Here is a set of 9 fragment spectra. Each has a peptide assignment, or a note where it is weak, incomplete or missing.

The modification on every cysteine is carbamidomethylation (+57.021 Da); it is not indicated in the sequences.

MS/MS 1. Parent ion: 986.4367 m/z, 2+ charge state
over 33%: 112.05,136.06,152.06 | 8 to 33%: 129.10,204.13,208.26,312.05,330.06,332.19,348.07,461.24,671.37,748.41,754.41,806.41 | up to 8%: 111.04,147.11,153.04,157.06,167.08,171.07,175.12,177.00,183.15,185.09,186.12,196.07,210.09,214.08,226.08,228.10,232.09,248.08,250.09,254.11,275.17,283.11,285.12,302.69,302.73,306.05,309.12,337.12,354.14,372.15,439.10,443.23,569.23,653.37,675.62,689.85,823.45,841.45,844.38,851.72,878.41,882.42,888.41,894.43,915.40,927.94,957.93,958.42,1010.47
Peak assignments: 147.11: y1 +K | 204.13: y2 +G | 275.17: y3 +A | 332.19: y4 +G | 461.24: y5 +E | 671.37: y7 +PI | 1010.47: y10 +AST(+79.97) | 957.93: y21²⁺ | 129.10: y1-H2O | 186.12: y2-H2O | 443.23: y5-H2O | 653.37: y7-H2O | 754.41: y8-H3PO4 | 841.45: y9-H3PO4 | 214.08: b3-H2O | 372.15: b5-H2O
Call: GSSSAGGTSGNVAST(+79.97)PIEGAGK (confidence 0.80); or GSSSAGGTSGNVAS(+79.97)TPIEGAGK (confidence 0.05)
Measured neutral mass: 1970.859 Da

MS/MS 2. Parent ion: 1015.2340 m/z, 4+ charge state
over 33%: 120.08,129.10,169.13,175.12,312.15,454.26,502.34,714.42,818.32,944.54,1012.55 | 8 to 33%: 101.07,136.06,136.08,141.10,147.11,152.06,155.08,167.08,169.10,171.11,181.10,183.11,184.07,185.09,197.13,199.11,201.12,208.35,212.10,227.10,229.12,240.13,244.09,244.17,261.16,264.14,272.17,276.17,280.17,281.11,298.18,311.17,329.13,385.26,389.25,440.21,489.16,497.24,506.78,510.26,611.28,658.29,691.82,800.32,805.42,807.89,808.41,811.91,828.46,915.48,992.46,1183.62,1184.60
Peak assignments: 175.12: y1 +R | 276.17: y2 +T | 389.25: y3 +L | 502.34: y4 +L | 714.42: y6 +PD | 828.46: y7 +N | 915.48: y8 +S | 1012.55: y9 +P | 506.78: y9²⁺ | 1183.62: y11 +GN | 811.91: y15²⁺ | 201.12: b2 +LS | 658.29: b6 | 818.32: b7 +C | 183.11: b2-H2O | 312.15: b3-H2O | 280.17: internal TPV-H2O | 298.18: internal TPV | 329.13: internal PAC | 489.16: internal PACC | 497.24: internal PVDQG | 510.26: internal PTPVD | 611.28: internal PVDQGN | 101.07: imm(Q)
Call: LSEPACCPPS(+79.97)PPPPEIITTLPTPVDQGNPSNPDLLTR (confidence 0.70); or LSEPACCPPSPPPPEIITTLPT(+79.97)PVDQGNPSNPDLLTR (confidence 0.05); or LSEPACCPPSPPPPEIITT(+79.97)LPTPVDQGNPSNPDLLTR (confidence 0.05); or LSEPACCPPSPPPPEIIT(+79.97)TLPTPVDQGNPSNPDLLTR (confidence 0.05)
Measured neutral mass: 4056.907 Da

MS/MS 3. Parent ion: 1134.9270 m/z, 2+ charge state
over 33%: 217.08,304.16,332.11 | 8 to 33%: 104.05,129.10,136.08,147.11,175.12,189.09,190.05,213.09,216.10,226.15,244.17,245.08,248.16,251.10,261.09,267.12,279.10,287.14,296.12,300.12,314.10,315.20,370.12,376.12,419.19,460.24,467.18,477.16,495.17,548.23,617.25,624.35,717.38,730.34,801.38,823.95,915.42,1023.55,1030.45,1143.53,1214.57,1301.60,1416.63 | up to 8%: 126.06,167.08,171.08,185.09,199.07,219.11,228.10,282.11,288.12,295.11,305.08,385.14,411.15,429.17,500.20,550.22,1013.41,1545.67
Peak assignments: 175.12: y1 +R | 304.16: y2 +E | 419.19: y3 +D | 548.23: y4 +E | 217.08: b2 +SE | 332.11: b3 +D | 495.17: b4 +Y | 287.14: y2-NH3 | 617.25: y5-H3PO4 | 730.34: y6-H3PO4 | 801.38: y7-H3PO4 | 915.42: y8-H3PO4 | 1030.45: y9-H3PO4 | 1143.53: y10-H3PO4 | 1214.57: y11-H3PO4 | 1301.60: y12-H3PO4 | 1416.63: y13-H3PO4 | 1545.67: y14-H3PO4 | 199.07: b2-H2O | 314.10: b3-H2O | 477.16: b4-H2O | 189.09: a2 | 467.18: a4 | 245.08: internal ED | 251.10: internal DY-CO | 261.09: internal ME | 267.12: internal YM-CO | 279.10: internal DY | 295.11: internal YM | 376.12: internal MED | 104.05: imm(M) | 136.08: imm(Y)
Call: SEDYMEDSALDNALS(+79.97)EDER (confidence 0.99)
Precursor mass error: -0.8 ppm; Explained intensity: 68%; Measured neutral mass: 2267.839 Da

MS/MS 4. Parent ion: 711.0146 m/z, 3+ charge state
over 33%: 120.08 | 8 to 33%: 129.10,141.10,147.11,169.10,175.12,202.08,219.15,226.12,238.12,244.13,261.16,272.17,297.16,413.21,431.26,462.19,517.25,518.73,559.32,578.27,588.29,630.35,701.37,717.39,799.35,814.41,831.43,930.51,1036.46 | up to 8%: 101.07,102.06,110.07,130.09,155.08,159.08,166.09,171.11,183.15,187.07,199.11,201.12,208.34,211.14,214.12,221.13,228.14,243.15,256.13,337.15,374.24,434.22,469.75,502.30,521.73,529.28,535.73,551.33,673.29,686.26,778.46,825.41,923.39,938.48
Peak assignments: 147.11: y1 +K | 261.16: y2 +N | 374.24: y3 +L | 431.26: y4 +G | 502.30: y5 +A | 559.32: y6 +G | 630.35: y7 +A | 717.39: y8 +S | 831.43: y9 +N | 211.14: b2 +IP | 799.35: b7 | 129.10: y1-H2O | 130.09: y1-NH3 | 243.15: y2-H2O | 244.13: y2-NH3 | 814.41: y9-NH3 | 701.37: b7-H3PO4 | 1036.46: b10-H2O | 518.73: b10-H2O²⁺ | 183.15: a2 | 141.10: internal PA-CO | 155.08: internal PG | 159.08: internal GT | 169.10: internal PA | 171.11: internal GL | 202.08: internal NS | 214.12: internal VN | 226.12: internal APG | 228.14: internal LN | 238.12: internal PGT-H2O | 256.13: internal PGT | 297.16: internal PAQ | 434.22: internal PAQH | 686.26: internal PAQHT(+79.97)A | 101.07: imm(Q) | 110.07: imm(H) | 120.08: imm(F)
Call: IPAQHT(+79.97)APGTFVNSAGAGLNK (confidence 0.98)
Precursor mass error: -1.9 ppm; Explained intensity: 72%; Measured neutral mass: 2130.022 Da

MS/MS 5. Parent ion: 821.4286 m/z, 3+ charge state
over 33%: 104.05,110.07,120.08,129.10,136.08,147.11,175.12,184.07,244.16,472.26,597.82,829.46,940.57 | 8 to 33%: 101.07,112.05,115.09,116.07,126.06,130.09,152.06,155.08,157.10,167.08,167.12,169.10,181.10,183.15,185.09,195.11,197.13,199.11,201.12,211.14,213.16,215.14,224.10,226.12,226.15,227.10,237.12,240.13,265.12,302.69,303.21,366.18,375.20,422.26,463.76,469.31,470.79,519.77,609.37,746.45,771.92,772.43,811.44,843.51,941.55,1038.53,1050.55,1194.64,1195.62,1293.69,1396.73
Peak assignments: 147.11: y1 +K | 244.16: y2 +P | 469.31: y4 +PK | 1038.53: y9 | 519.77: y9²⁺ | 609.37: b5 | 772.43: b6 +Y | 829.46: b7 +G | 463.76: b8²⁺ +P | 1194.64: b11 +PNG | 597.82: b11²⁺ | 1293.69: b12 +V | 129.10: y1-H2O | 130.09: y1-NH3 | 226.15: y2-H2O | 746.45: y7-H3PO4 | 843.51: y8-H3PO4 | 422.26: y8-H3PO4²⁺ | 940.57: y9-H3PO4 | 470.79: y9-H3PO4²⁺ | 175.12: b3-H2O²⁺ | 811.44: b7-H2O | 155.08: internal GP | 157.10: internal GV | 167.12: internal PP-CO | 183.15: internal PI-CO | 195.11: internal PP | 211.14: internal PI | 366.18: internal GPPN | 104.05: imm(M) | 136.08: imm(Y)
Call: RPILEYGPPNGVMPPPPT(+79.97)PKPK (confidence 0.99)
Precursor mass error: +1.9 ppm; Explained intensity: 55%; Measured neutral mass: 2461.264 Da

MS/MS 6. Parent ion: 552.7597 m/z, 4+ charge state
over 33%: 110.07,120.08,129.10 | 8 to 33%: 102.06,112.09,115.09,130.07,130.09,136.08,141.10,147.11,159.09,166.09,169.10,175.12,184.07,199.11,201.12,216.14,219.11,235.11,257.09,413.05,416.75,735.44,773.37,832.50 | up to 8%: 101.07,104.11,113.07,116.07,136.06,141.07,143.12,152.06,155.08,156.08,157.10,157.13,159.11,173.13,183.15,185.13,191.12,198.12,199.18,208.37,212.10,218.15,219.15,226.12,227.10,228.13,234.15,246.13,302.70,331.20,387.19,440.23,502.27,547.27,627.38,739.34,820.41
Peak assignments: 147.11: y1 +K | 234.15: y2 +S | 331.20: y3 +P | 547.27: y5 +ES | 773.37: y7 +PE | 387.19: y7²⁺ | 820.41: y15²⁺ | 129.10: y1-H2O | 130.09: y1-NH3 | 216.14: y2-H2O | 157.10: y3-H2O²⁺ | 102.06: imm(E) | 112.09: imm(R-NH3)
Call: SS(+79.97)VSKPARDPSDKPEESPSK (confidence 0.35); or S(+79.97)SVSKPARDPSDKPEESPSK (confidence 0.25); or SSVS(+79.97)KPARDPSDKPEESPSK (confidence 0.25)
Measured neutral mass: 2207.010 Da

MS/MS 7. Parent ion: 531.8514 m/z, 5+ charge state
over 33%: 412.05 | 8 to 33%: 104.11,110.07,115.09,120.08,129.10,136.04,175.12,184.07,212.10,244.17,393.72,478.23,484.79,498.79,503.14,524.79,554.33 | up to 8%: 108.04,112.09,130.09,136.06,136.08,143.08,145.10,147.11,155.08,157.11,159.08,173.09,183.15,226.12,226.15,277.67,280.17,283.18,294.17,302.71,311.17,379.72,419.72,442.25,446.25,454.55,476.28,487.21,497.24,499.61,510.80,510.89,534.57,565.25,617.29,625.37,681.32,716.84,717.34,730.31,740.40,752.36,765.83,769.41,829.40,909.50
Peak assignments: 147.11: y1 +K | 244.17: y2 +P | 554.33: y5 +PNV | 277.67: y5²⁺ | 625.37: y6 +A | 740.40: y7 +D | 294.17: b2 +RH | 730.31: b13²⁺ | 487.21: b13³⁺ | 765.83: b14²⁺ +A | 510.89: b14³⁺ | 534.57: b15³⁺ +A | 129.10: y1-H2O | 130.09: y1-NH3 | 226.15: y2-H2O | 565.25: b5-H3PO4 | 617.29: b12-H3PO4²⁺ | 681.32: b13-H3PO4²⁺ | 716.84: b14-H3PO4²⁺ | 752.36: b15-H3PO4²⁺ | 311.17: internal PNV | 110.07: imm(H) | 112.09: imm(R-NH3)
Call: RHS(+79.97)SDKGSTHSAQAAATAADAPNVPK (confidence 0.30); or RHSS(+79.97)DKGSTHSAQAAATAADAPNVPK (confidence 0.20); or RHSSDKGSTHS(+79.97)AQAAATAADAPNVPK (confidence 0.20); or RHSSDKGS(+79.97)THSAQAAATAADAPNVPK (confidence 0.10)
Measured neutral mass: 2654.221 Da

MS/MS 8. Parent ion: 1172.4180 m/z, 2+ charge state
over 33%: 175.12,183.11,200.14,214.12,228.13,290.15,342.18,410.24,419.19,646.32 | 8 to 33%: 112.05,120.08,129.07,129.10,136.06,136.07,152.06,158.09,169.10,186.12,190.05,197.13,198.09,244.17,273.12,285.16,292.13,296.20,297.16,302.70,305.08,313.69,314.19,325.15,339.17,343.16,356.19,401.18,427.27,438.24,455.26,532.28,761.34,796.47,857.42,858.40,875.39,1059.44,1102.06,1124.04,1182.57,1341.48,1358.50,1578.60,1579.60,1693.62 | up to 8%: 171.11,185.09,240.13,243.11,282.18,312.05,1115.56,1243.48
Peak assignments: 175.12: y1 +R | 290.15: y2 +D | 419.19: y3 +E | 532.28: y4 +L | 646.32: y5 +N | 761.34: y6 +D | 875.39: y7 +N | 129.07: b2 +GA | 228.13: b3 +V | 342.18: b4 +N | 455.26: b5 +I | 158.09: y1-NH3 | 273.12: y2-NH3 | 401.18: y3-H2O | 1059.44: y9-H3PO4 | 325.15: b4-NH3 | 438.24: b5-NH3 | 200.14: a3 | 427.27: a5 | 171.11: internal AV | 186.12: internal VN-CO | 214.12: internal VN | 285.16: internal AVN | 343.16: internal NID | 136.07: imm(Y)
Call: GAVNIDGYDS(+79.97)DS(+79.97)DNDNLEDR (confidence 0.90); or GAVNIDGY(+79.97)DSDS(+79.97)DNDNLEDR (confidence 0.05)
Precursor mass error: +0.0 ppm; Explained intensity: 58%; Measured neutral mass: 2342.821 Da

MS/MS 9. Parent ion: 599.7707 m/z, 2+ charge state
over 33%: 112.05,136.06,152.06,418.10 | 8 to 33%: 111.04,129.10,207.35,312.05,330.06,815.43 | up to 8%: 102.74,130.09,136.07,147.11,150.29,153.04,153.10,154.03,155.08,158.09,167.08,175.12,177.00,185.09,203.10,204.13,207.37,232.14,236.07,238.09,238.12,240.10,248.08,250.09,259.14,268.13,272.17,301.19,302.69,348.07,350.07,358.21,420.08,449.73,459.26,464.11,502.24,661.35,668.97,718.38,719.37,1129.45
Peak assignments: 147.11: y1 +K | 204.13: y2 +G | 301.19: y3 +P | 358.21: y4 +G | 459.26: y5 +T | 661.35: y7 +TT | 718.38: y8 +G | 815.43: y9 +P | 203.10: b2 +TT | 129.10: y1-H2O | 130.09: y1-NH3 | 449.73: y10-H3PO4²⁺ | 185.09: b2-H2O
Call: TTT(+79.97)PGTTTGPGK (confidence 0.90)
Precursor mass error: -0.8 ppm; Explained intensity: 12%; Measured neutral mass: 1197.527 Da

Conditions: Species of origin: Neurospora crassa. The study asks how Neurospora crassa changes protein phosphorylation in the first minutes after sensing plant cell wall-related sugars. Sucrose-grown wild-type mycelium was starved briefly, then shifted for 2 min to D-galacturonic acid plus L-rhamnose, D-glucose, D-xylose, cellobiose or glucomannodextrins, or kept for 1 h without carbon, with 4 biological replicates. Global proteome and IMAC-enriched phosphoproteome were measured label-free. Digestion enzyme: trypsin. Source instrument: Q Exactive.